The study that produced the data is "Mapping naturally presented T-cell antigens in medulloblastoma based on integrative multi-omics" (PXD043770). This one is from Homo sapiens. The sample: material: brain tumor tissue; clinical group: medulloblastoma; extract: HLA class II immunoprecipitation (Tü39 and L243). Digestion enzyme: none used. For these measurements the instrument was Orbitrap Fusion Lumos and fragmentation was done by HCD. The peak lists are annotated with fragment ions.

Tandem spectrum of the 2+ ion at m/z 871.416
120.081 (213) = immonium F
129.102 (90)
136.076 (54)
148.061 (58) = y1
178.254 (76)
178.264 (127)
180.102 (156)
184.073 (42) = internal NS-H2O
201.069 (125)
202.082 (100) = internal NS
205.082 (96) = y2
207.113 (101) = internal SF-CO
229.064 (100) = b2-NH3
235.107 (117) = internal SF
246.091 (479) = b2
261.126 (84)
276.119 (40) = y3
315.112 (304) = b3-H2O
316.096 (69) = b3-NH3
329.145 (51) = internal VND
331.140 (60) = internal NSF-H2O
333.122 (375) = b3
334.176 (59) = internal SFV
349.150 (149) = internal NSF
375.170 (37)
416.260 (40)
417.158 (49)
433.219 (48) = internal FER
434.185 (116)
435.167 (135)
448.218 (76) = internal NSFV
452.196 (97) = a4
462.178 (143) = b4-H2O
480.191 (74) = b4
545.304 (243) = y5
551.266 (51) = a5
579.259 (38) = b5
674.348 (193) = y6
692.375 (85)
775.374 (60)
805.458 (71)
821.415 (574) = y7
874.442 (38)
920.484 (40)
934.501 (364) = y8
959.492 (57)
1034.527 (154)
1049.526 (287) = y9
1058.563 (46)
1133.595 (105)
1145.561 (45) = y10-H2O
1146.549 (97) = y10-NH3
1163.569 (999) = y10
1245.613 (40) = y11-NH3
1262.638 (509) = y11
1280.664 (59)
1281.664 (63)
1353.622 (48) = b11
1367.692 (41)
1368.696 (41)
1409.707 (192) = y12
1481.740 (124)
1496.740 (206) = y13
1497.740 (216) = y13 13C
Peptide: MNSFVNDIFERIAGE (high)
PTMs: none
Elemental formula: C76H116N20O25S
Calculated monoisotopic mass: 1740.8141 Da
Explained intensity: 77%
Cleavages seen: 13 of 14
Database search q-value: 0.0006
Observed mass: 1740.817 Da